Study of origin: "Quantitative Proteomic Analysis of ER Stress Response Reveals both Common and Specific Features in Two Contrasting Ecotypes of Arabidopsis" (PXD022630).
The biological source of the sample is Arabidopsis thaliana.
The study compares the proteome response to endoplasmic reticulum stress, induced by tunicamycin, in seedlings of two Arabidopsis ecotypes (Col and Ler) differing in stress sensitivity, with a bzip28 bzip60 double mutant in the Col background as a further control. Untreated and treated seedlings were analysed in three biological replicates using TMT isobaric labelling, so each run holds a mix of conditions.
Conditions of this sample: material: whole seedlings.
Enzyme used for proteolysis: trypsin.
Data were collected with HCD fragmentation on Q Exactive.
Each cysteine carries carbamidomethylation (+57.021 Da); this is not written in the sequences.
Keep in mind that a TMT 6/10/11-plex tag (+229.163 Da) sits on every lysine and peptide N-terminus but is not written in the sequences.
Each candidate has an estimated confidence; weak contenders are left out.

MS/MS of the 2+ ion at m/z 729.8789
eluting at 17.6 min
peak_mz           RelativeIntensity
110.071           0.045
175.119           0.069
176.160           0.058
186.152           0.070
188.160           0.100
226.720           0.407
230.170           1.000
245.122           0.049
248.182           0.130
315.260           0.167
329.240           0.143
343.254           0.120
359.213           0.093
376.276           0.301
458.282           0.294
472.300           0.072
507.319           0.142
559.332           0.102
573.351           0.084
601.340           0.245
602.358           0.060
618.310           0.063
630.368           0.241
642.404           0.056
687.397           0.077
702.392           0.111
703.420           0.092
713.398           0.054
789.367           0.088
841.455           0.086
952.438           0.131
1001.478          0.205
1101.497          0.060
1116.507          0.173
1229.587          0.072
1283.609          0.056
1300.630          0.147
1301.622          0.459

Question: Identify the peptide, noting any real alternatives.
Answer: LDCGGGYMK (prob. 90%)

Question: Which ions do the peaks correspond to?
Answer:
  230.17 whole tag
  315.26 a(1)+
  343.25 b(1)+
  376.28 y(1)+
  458.28 b(2)+
  507.32 y(2)+
  618.31 b(3)+
  789.37 b(6)+
  841.46 y(6)+
  952.44 b(7)+
  1001.48 y(7)+
  1116.51 y(8)+

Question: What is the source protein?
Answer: Calreticulin-1 (CRT1, O04151), residues 106 to 114; the same sequence is also encoded elsewhere (other genes: 12).

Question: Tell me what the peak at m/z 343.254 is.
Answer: m/z 343.254 is labelled b(1)+, which refers to the first residue (L), charge 1+.

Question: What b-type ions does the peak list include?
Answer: b1, b2, b3, b6 and b7.

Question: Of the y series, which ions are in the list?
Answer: y1, y2, y6, y7 and y8.